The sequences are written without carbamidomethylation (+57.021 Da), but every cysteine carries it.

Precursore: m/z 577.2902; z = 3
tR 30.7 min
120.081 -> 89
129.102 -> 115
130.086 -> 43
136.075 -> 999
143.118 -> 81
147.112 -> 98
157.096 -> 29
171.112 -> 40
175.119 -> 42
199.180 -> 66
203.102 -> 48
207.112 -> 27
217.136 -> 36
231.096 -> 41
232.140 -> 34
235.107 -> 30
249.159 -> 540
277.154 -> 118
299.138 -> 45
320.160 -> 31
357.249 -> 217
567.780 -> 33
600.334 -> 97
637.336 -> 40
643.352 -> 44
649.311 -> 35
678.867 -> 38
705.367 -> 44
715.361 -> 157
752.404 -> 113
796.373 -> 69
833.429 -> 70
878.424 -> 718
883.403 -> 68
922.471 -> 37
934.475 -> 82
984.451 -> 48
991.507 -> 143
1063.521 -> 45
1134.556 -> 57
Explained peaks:
m/z 129.102: a2
m/z 130.086: y1-NH3
m/z 136.075: Y immonium
m/z 147.112: y1
m/z 157.096: b2
m/z 567.780: y11^2
m/z 600.334: y5-H2O
m/z 649.311: y12^2
m/z 705.367: y6
m/z 833.429: y8
m/z 934.475: y9
m/z 1063.521: y10
m/z 1134.556: y11
Rank 1: VGLYYAETGASMRPSK (very strong, 99%)
Chemical formula: C76H120N20O24S
Error: -1.0 ppm
Cleavages seen: 8 of 15
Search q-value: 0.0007
Precursor neutral mass: 1728.849 Da
Order taken from the database: V1-G2, L3-Y4, G9-A10, S11-S15

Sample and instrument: Digestion: trypsin. Fragmentation: HCD; instrument: Q Exactive HF.